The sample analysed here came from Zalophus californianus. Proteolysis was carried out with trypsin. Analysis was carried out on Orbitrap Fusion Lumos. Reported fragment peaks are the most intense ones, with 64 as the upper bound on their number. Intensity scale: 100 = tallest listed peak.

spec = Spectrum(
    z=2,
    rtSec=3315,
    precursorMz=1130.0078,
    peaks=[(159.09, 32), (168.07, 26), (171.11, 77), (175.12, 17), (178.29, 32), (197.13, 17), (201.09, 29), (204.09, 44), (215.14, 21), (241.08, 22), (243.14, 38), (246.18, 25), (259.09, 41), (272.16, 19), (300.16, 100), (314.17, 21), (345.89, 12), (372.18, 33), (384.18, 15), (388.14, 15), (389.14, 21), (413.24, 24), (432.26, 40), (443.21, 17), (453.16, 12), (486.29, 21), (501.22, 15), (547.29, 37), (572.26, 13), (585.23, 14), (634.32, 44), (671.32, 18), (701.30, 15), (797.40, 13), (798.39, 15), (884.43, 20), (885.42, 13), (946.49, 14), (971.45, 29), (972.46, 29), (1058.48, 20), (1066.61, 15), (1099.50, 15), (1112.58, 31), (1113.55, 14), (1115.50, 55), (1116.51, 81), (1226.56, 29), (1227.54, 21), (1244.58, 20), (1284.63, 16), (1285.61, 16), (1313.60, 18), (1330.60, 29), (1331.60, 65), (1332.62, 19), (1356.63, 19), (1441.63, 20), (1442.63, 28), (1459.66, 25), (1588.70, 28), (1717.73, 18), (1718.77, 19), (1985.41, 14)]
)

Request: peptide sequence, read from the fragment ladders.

Since the precursor at m/z 1130.0078 has charge 2+, its neutral mass is 2258.001 Da.

Take water plus a proton (19.018) as the start and read the y series from the C-terminus:
y2 246.18: +227.16 = a gap consistent with K + V
y3 432.26: +186.08 = W
y4 547.29: +115.03 = D
y5 634.32: +87.03 = S
y6 797.40: +163.08 = Y
y7 884.43: +87.03 = S
y8 971.45: +87.02 = S
y9 1058.48: +87.03 = S
y10 1115.50: +57.02 = G
y12 1330.60: +215.10 = a gap consistent with N + T, or Q + S
y14 1588.70: +258.10 = a gap consistent with E + E
y15 1717.73: +129.03 = E
Whole peptide (MH+) minus the last y ion: 541.28 = residues not identified by this step

b fragments, read from the N-terminus, starting with one proton (1.007):
b2 171.11: +170.10 = a gap consistent with A + V, or G + L/I
b3 300.16: +129.05 = E
b4 413.24: +113.08 = L/I
b6 671.32: +258.08 = a gap consistent with E + E

Joining the ladders at b 413.24 and y 1717.73: 129.05 = E

Together the steps give <170.10>ELEE<258.10><215.10>GSSSYSDW<227.16>, with each open stretch written as its mass. Any L could be I.

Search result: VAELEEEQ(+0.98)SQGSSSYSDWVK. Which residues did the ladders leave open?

170.10: VA, 170.106 by calculation
258.10: EQ(+0.98), 258.085 by calculation
215.10: SQ, 215.091 by calculation
227.16: VK, 227.163 by calculation
Its calculated mass is 2257.986 Da, and the precursor gives 2258.001.

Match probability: 0.90
Peak annotations: 300.16 -> b3, 171.11 -> b2, 1115.50 -> y10, 634.32 -> y5, 432.26 -> y3, 547.29 -> y4, 372.18 -> int ELE, 159.09 -> imm W, 972.46 -> y8 iso1, 971.45 -> y8, 1330.60 -> y12, 1442.63 -> y13-NH3, 1588.70 -> y14, 246.18 -> y2, 413.24 -> b4, 314.17 -> int AEL, 1058.48 -> y9, 1441.63 -> y13-H2O, 884.43 -> y7, 272.16 -> a3, 1717.73 -> y15, 671.32 -> b6, 443.21 -> int AELE, 388.14 -> int EEE, 797.40 -> y6, 453.16 -> int SYSD